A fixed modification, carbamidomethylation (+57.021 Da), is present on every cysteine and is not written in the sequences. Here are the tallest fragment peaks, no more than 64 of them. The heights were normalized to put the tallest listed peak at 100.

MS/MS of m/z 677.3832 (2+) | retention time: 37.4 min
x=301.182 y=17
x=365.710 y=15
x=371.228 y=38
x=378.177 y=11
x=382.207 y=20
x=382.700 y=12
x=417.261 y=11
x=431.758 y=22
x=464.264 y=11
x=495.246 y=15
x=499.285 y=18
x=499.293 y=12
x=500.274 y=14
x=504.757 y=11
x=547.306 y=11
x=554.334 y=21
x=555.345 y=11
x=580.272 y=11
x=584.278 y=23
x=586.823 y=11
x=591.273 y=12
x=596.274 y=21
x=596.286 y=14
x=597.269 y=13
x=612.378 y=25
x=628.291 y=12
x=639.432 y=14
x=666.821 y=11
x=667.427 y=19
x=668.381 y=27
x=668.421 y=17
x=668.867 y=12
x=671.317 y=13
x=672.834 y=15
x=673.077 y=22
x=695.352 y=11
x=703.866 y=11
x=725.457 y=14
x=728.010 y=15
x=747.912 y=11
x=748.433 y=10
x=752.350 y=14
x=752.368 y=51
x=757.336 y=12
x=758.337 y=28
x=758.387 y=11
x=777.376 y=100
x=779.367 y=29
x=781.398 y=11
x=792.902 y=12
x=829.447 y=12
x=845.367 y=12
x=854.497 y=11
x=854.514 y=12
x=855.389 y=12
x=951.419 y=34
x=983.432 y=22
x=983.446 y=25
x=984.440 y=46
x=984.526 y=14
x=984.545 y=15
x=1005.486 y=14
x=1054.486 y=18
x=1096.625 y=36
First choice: EKLEEILPTGPK 0.99
PTMs: none
Elemental formula: C61H104N14O20
Intensity explained: 18%
Cleavages seen: 7 of 11
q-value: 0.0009
Protein's organism: Candidatus Lokiarchaeum
Neutral mass: 1352.752 Da
Peak labels:
y3 301.182
b3 371.228
y5 499.285
b4 500.274
y6 612.378
parent-H2O^2 668.381
parent-NH3^2 668.867
y7 725.457
y8 854.497
y10 1096.625

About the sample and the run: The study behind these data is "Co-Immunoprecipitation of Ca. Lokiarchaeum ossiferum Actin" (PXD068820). The origin of the sample is Candidatus Lokiarchaeum ossiferum. Conditions of this sample: material: formaldehyde-crosslinked cell lysate; treatment: anti-Lokiactin antibody pull-down; extract: immunoprecipitation, on-bead digest. The protease here was trypsin. Data acquired on timsTOF HT.